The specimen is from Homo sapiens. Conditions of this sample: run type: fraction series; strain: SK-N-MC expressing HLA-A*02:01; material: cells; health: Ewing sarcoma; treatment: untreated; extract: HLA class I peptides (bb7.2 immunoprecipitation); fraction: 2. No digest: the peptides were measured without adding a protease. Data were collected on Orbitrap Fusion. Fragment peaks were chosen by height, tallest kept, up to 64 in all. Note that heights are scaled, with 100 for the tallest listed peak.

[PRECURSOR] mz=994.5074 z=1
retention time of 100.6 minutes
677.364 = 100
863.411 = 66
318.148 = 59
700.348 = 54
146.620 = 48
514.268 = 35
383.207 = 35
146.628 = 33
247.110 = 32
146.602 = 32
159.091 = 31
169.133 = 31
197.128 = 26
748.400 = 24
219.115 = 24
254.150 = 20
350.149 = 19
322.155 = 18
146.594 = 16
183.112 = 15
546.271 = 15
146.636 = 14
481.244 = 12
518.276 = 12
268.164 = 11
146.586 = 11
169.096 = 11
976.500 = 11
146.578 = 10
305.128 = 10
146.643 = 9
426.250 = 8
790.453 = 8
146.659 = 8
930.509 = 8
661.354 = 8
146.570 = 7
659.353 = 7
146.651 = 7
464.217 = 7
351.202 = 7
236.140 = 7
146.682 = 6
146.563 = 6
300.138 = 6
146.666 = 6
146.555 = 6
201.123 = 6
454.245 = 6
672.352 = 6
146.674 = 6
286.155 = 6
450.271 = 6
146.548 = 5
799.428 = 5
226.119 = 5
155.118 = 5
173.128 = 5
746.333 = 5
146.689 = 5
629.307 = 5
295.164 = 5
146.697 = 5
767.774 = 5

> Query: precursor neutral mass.
993.500 Da, calculated as (m/z − 1.00728) × 1.

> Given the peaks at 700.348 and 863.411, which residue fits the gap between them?
A difference of 163.063 is observed; it matches tyrosine (Y), residue mass 163.063.

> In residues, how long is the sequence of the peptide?
The peptide has 8 residues.

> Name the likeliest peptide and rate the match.
M[Oxidation]VAPVWYL
Est. probability: 99%
Also possible: none close

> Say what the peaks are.
159.091 is immonium W; 169.096 is AP internal; 169.133 is PV-CO internal; 183.112 is b2-CH4SO; 197.128 is PV internal; 219.115 is a2; 247.110 is b2; 254.150 is b3-CH4SO; 268.164 is VAP internal; 286.155 is VW internal; 295.164 is y2; 318.148 is b3; 322.155 is WY-CO internal; 350.149 is WY internal; 351.202 is b4-CH4SO; 383.207 is PVW internal; 450.271 is b5-CH4SO; 454.245 is APVW internal; 481.244 is y3; 514.268 is b5; 546.271 is PVWY internal; 672.352 is a6; 677.364 is y5; 700.348 is b6; 748.400 is y6; 863.411 is b7; 930.509 is parent-CH4SO; 976.500 is parent-H2O

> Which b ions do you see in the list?
b2, b3, b5, b6 and b7.

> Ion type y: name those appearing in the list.
y2, y3, y5 and y6.

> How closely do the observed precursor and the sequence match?
The calculated m/z comes out at 994.5067, for an error of +0.8 ppm.